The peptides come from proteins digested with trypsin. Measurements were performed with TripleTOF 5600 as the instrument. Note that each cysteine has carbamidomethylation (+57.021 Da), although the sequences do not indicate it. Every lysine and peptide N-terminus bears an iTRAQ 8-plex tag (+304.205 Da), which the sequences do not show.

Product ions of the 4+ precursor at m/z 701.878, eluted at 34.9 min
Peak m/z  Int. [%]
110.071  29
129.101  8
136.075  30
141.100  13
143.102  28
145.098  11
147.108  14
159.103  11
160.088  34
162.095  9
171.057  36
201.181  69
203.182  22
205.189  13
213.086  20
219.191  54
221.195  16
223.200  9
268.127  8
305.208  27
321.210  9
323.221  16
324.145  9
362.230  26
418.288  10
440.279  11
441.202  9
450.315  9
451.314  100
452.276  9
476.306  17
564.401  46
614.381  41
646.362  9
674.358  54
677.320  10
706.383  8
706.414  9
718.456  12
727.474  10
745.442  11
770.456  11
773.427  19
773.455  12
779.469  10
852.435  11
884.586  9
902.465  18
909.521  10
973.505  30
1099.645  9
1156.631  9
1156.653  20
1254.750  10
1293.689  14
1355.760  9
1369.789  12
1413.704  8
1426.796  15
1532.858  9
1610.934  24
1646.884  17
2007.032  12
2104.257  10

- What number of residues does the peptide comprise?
  15 residues in total.

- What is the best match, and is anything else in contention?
  FKLEENYNMNDALYK
Conf.: confident, 99%

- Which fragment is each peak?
  451.314 y1; 614.381 y2; 727.474 y3; 452.276 b1; 884.586 b2; 1369.789 b6; 1532.858 b7; 1646.884 b8; 2007.032 b11; 136.075 Y immonium

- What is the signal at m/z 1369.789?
  m/z 1369.789: b6, the first 6 residues (FKLEEN), charge 1+.